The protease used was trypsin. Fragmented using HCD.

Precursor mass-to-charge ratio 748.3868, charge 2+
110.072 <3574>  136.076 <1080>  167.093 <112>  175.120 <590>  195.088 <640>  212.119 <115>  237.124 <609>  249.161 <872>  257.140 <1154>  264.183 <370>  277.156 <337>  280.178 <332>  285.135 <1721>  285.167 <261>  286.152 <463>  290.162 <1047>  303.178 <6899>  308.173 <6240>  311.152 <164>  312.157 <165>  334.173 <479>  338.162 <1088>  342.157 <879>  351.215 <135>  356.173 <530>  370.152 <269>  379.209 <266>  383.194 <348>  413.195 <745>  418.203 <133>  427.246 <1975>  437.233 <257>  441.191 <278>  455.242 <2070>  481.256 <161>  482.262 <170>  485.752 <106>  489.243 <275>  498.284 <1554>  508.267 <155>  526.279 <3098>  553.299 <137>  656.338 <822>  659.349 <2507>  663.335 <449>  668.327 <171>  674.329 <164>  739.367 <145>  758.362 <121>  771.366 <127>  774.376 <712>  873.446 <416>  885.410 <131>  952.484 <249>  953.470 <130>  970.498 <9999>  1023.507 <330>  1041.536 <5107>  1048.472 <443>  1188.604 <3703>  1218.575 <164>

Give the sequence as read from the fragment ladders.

A neutral mass of 1494.759 Da follows from the precursor at m/z 748.3868 with charge 2+.

y series, read from the C-terminus, beginning at water plus a proton (19.018):
y1 175.120: +156.102 = R
y2 303.178: +128.058 = Q
y3 418.203: +115.025 = D
y4 489.243: +71.040 = A
y6 659.349: +170.106 = possibly A + V, or G + L/I (order not shown)
y7 774.376: +115.027 = D
y8 873.446: +99.070 = V
y9 970.498: +97.052 = P
y10 1041.536: +71.038 = A
y11 1188.604: +147.068 = F
Beyond the last y ion, up to the whole peptide (MH+): 307.16 = a gap, not read here

Here is the b series, read from the N-terminus and starting from a proton (1.007):
b(n) 308.173: +307.166 = a gap, not read here
b(n) 455.242: +147.069 = F
b(n) 526.279: +71.037 = A

That gives <307.166>FAPVD<170.106>ADQR; these steps do not settle the rest.

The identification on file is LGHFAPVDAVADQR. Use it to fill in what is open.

LGH accounts for the 307.166 gap (calc. 307.164).
AV accounts for the 170.106 gap (calc. 170.106).
Total: 1494.758 Da calculated, 1494.759 Da from the precursor.

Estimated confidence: 99%
Peak annotations: [(175.120, "y1"), (303.178, "y2"), (418.203, "y3"), (489.243, "y4"), (659.349, "y6"), (774.376, "y7"), (873.446, "y8"), (970.498, "y9"), (485.752, "y9^2"), (1041.536, "y10"), (1188.604, "y11"), (663.335, "y12^2"), (308.173, "b3"), (455.242, "b4"), (526.279, "b5"), (285.167, "y2-H2O"), (286.152, "y2-NH3"), (952.484, "y9-H2O"), (953.470, "y9-NH3"), (290.162, "b3-H2O"), (508.267, "b5-H2O"), (280.178, "a3"), (427.246, "a4"), (498.284, "a5"), (167.093, "internal GH-CO"), (195.088, "internal GH"), (257.140, "internal HF-CO"), (285.135, "internal HF"), (312.157, "internal PVD"), (342.157, "internal GHF"), (356.173, "internal HFA"), (383.194, "internal APVD"), (413.195, "internal GHFA"), (482.262, "internal PVDAV"), (553.299, "internal PVDAVA"), (110.072, "Imm-H")]